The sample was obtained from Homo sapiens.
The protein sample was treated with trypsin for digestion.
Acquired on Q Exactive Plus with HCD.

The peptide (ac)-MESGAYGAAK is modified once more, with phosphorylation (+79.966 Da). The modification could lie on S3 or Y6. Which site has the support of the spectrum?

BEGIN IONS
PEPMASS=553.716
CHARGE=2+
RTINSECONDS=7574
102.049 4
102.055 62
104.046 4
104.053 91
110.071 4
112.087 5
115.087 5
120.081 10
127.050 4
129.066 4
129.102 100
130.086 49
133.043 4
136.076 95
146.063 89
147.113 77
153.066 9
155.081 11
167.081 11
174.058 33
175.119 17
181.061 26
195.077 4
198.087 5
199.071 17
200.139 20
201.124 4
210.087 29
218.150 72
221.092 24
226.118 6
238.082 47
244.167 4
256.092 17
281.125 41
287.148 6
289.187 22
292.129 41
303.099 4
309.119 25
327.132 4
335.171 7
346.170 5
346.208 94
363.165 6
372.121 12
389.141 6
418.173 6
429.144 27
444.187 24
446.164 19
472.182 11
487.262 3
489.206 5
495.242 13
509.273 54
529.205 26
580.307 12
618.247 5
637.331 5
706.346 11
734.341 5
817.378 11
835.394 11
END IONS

The ion evidence from y5 at 509.273, y6 at 580.307 and y7 at 637.331 matches a modified S3 and not a modification on Y6. The site is S3: (ac)-MES(ph)GAYGAAK.

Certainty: 99%
Peak identities: 129.102 (y1-H2O), 136.076 (imm Y), 346.208 (y4), 104.053 (imm M), 146.063 (a1), 147.113 (y1), 218.150 (y2), 102.055 (imm E), 509.273 (y5), 130.086 (y1-NH3), 292.129 (internal GAY), 174.058 (b1), 429.144 (b4-H3PO4), 221.092 (internal YG), 289.187 (y3), 200.139 (y2-H2O), 372.121 (b3-H3PO4), 580.307 (y6), 706.346 (y8-H3PO4), 835.394 (y9-H3PO4), 363.165 (internal AYGA), 637.331 (y7), 129.066 (internal GA), 201.124 (y2-NH3), 303.099 (b2)